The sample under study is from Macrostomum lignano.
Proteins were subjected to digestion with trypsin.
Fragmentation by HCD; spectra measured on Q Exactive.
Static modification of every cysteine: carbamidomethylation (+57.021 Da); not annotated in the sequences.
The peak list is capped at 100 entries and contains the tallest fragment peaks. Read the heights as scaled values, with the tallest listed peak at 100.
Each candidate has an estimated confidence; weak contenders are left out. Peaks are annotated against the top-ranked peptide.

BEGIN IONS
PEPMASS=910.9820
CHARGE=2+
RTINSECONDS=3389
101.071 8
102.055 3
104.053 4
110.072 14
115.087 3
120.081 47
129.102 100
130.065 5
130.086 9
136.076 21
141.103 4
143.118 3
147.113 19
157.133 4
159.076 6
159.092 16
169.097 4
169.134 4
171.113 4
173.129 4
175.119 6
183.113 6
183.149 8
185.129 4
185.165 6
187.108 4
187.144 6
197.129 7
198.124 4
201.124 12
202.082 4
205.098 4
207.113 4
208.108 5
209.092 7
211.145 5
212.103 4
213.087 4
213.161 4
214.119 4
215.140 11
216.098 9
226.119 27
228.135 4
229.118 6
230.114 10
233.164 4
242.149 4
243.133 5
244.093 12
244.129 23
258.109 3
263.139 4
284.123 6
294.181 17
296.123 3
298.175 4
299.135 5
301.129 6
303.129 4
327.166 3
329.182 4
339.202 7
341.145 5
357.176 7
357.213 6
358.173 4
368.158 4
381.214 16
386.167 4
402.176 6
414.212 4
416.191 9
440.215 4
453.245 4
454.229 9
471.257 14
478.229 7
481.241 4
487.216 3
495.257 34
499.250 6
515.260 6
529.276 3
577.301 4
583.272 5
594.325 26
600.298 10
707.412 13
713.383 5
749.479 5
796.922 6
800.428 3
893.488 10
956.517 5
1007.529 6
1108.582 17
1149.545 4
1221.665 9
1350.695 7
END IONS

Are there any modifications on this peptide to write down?
Modifications to report: none.

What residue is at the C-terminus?
K, lysine.

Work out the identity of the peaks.
y1 +K = 147.113, y2 +F = 294.181, y3 +S = 381.214, y4 +N = 495.257, y5 +V = 594.325, y6 +I = 707.412, y7 +W = 893.488, y8 +N = 1007.529, y9 +T = 1108.582, y10 +L = 1221.665, y11 +E = 1350.695, y13^2+ +KN = 796.922, b2 +ID = 229.118, b3 +K = 357.213, b4 +N = 471.257, b5 +E = 600.298, b6 +L = 713.383, y1-H2O = 129.102, y1-NH3 = 130.086, y4-NH3 = 478.229, y5-NH3 = 577.301, b3-H2O = 339.202, b4-H2O = 453.245, b4-NH3 = 454.229, b5-NH3 = 583.272, a2 = 201.124, LTN internal = 329.182, NEL internal = 357.176, DKN internal = 358.173, TNW internal = 402.176, NWI internal = 414.212, DKNE internal = 487.216, LTNW internal = 515.260, imm E = 102.055, imm F = 120.081, imm W = 159.092

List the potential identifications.
IDKNELTNWIVNSFK
ID confidence: 0.99

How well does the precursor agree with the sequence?
Calculation gives m/z 910.9807, hence an error of +1.4 ppm.